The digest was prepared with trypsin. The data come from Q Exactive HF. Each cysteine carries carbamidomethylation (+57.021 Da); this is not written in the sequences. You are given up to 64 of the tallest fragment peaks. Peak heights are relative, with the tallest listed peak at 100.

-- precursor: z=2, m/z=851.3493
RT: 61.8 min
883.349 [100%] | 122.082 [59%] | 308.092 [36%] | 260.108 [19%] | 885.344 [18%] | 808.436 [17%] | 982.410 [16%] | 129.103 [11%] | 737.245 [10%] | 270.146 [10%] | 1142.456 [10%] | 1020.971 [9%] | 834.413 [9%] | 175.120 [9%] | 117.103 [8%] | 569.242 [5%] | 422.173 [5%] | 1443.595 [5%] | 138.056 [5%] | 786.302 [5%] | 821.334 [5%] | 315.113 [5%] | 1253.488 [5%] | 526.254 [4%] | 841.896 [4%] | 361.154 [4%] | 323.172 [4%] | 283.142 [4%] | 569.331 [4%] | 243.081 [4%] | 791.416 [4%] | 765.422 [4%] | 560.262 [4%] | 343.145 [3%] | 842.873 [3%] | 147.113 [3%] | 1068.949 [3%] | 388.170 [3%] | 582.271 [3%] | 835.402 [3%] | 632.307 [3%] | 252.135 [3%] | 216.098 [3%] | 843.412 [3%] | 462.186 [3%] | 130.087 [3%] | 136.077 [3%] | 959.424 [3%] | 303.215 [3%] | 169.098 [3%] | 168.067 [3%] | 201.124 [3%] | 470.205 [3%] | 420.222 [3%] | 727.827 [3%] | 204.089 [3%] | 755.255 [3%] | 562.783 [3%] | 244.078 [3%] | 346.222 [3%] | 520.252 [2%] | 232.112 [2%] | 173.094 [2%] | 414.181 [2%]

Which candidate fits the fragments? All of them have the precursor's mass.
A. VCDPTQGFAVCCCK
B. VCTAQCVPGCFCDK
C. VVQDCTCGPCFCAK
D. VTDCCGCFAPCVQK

B = VCTAQCVPGCFCDK.

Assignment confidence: 99%
What each peak is: 129.10: y1-H2O, 130.09: y1-NH3, 147.11: y1, 232.11: a2, 260.11: b2, 315.11: PGC internal, 343.15: b3-H2O, 361.15: b3, 388.17: QCV internal, 414.18: b4-H2O, 422.17: y3, 462.19: PGCF internal, 569.24: y4, 737.25: PGCFCD internal, 786.30: y6, 883.35: y7, 982.41: y8, 1142.46: y9, 1253.49: y10-NH3